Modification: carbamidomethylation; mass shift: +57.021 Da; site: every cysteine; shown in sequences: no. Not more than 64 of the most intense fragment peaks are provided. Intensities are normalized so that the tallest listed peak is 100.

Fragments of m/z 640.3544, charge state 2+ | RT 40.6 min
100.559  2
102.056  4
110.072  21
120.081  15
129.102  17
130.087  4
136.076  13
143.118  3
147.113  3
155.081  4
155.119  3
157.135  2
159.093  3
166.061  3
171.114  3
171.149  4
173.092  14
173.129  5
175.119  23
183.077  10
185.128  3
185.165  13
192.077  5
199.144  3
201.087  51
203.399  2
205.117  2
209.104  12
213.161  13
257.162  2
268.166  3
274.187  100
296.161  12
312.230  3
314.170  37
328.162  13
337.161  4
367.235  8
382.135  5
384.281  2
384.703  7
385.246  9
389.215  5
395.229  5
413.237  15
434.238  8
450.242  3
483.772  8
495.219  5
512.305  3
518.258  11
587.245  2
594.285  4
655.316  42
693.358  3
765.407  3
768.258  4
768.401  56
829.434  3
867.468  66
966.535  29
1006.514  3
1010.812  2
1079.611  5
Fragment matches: 102.056 a1, 110.072 immonium H, 157.135 internal AL-28, 171.149 internal VV-28, 173.092 a2, 175.119 y1, 183.077 b2-18, 185.128 internal AL, 185.165 internal LV-28, 199.144 internal VV, 201.087 b2, 213.161 internal LV, 257.162 y2-17, 274.187 y2, 296.161 b3-18, 312.230 internal LVV, 314.170 b3, 328.162 y5^2, 382.135 internal HED, 384.703 y6^2, 385.246 a4, 389.215 y3, 395.229 b4-18, 413.237 b4, 434.238 y7^2, 483.772 y8^2, 495.219 internal LHED, 512.305 b5, 518.258 y4, 655.316 y5, 768.401 y6, 867.468 y7, 966.535 y8, 1006.514 b9, 1079.611 y9
First choice: EALVVLHEDVR, high
Calculated mass: 1278.6932 Da | Precursor mass error: +0.8 ppm | Protein match: Medium-chain acyl-CoA ligase ACSF2, mitochondrial (ACSF2, Q96CM8) | Location: 89-99 | Species: Homo sapiens | Stretches of unproven order: E1-A2

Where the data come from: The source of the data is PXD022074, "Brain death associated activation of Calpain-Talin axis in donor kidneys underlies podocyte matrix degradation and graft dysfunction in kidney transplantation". The sample analysed here came from Homo sapiens. Sample details: run type: fraction series; material: kidney cortex biopsy, pooled; fraction: gel slice 16. For digestion, trypsin was used. Instrument for these spectra: Q Exactive HF.